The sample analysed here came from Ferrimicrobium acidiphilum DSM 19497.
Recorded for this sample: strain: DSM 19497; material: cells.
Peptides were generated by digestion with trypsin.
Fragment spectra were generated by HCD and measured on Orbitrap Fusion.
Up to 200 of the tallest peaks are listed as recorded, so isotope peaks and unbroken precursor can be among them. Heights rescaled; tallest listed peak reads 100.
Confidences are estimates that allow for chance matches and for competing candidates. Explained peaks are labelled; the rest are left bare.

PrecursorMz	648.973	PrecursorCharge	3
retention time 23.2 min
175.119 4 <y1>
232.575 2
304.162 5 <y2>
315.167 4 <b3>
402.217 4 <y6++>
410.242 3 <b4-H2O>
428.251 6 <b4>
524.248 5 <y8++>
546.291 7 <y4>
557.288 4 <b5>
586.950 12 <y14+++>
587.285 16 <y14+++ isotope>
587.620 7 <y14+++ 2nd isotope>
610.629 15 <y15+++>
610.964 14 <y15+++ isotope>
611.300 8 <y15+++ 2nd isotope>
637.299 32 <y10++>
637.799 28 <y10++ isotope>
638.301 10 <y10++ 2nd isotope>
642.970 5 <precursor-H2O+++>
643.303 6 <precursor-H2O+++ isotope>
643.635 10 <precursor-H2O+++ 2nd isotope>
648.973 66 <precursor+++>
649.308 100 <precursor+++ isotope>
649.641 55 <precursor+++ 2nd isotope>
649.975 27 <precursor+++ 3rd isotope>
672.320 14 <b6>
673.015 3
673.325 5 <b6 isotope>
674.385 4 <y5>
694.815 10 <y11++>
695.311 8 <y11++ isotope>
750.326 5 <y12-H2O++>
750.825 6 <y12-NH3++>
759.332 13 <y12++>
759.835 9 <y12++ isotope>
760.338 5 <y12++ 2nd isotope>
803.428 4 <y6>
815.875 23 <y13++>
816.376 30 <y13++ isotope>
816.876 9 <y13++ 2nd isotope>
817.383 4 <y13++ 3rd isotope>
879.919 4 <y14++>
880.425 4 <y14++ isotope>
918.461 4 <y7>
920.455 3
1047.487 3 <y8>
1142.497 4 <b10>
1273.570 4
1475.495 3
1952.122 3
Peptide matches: {"DAKLEDPEEDEKIEER": 0.99}
Chemical formula: C80H129N21O35; Theoretical neutral mass: 1943.8960 Da; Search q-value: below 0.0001; Protein: DNA repair protein RecN (recN, A0A0D8FYB3); Protein's organism: Ferrimicrobium acidiphilum; Observed mass: 1943.897 Da; Residues whose order the peaks leave open: P7-E8, I13-E14